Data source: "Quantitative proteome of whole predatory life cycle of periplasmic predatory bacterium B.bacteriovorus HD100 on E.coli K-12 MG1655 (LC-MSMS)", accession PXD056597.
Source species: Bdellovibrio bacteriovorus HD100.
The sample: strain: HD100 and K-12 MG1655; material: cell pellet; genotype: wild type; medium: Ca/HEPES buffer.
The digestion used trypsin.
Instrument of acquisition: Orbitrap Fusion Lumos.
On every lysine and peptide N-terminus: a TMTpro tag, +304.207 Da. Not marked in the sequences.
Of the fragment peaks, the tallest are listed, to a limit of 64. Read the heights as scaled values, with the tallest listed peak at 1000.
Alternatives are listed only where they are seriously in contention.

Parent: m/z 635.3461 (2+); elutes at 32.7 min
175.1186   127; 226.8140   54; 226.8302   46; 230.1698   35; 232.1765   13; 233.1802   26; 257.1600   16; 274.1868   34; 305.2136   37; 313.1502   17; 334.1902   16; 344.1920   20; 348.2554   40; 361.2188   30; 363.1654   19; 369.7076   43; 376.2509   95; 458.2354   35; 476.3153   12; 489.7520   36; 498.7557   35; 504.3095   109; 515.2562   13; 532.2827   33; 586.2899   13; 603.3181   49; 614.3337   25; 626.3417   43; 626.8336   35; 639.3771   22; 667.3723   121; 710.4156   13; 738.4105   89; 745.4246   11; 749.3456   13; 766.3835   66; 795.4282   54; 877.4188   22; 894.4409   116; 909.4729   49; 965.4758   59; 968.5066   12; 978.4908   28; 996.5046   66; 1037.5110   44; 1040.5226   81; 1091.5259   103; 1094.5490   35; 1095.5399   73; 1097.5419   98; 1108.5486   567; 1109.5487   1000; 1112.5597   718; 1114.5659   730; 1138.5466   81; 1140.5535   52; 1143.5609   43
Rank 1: AQYAGNSVR [near certain]
Formula: C48[13C]7H89N15[15N]2O17; Explained intensity: 26%; Cleavages seen: 8 of 8; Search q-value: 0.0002; Source protein: EF-hand domain-containing protein (Bd2723, Q6MJP7); Protein positions: 127-135; Organism: Bdellovibrio bacteriovorus
Labelled peaks: y1 175.12, y2-NH3 257.16, y2 274.19, intact tag 305.21, y3-NH3 344.19, a1 348.26, y3 361.22, QYA internal 363.17, b1 376.25, y4-NH3 458.24, a2 476.32, b2 504.31, y5-NH3 515.26, y5 532.28, y6-NH3 586.29, y6 603.32, precursor-H2O^2 626.34, precursor-NH3^2 626.83, a3 639.38, b3 667.37, a4 710.42, b4 738.41, y7 766.38, b5 795.43, y8-NH3 877.42, y8 894.44, b6 909.47, a7 968.51, b7-H2O 978.49, b7 996.50